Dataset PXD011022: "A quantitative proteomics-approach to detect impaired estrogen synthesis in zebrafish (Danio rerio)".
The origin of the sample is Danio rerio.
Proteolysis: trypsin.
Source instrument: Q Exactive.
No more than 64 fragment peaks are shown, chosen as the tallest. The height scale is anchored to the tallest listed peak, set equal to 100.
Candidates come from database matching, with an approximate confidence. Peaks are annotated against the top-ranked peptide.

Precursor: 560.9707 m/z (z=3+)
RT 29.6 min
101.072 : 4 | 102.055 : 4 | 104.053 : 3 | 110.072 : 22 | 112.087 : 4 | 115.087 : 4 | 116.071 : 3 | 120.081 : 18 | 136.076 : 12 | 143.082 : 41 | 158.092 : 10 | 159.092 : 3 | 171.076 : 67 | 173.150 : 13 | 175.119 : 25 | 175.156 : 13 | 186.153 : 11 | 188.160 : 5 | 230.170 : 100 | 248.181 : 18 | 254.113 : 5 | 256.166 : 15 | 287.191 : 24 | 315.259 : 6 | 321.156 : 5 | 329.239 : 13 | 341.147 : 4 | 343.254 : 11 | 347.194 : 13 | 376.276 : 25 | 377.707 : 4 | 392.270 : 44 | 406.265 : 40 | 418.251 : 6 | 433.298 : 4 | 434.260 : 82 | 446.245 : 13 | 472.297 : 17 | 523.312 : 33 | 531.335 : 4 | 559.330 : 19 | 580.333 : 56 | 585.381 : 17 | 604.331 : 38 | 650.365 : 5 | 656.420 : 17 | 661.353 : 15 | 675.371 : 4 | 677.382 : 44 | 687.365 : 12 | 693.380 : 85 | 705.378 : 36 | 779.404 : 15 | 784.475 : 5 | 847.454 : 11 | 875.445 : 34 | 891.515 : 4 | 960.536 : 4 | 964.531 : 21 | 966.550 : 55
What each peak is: 376.276 = y1, 523.312 = y2, 580.333 = y3, 693.380 = y4, 347.194 = y4 2+, 287.191 = b1, 434.260 = b2, 604.331 = b4, 705.378 = b5, 875.445 = b7, 675.371 = y4-H2O, 687.365 = b5-H2O, 406.265 = a2, 677.382 = a5, 847.454 = a7, 143.082 = internal P(ox)G-CO, 171.076 = internal P(ox)G, 104.053 = immonium M, 120.081 = immonium F, 230.170 = tag ion
Rank 1: (tmt)-GFP(ox)GTP(ox)GLP(ox)GM(ox)K(tmt), probability 75%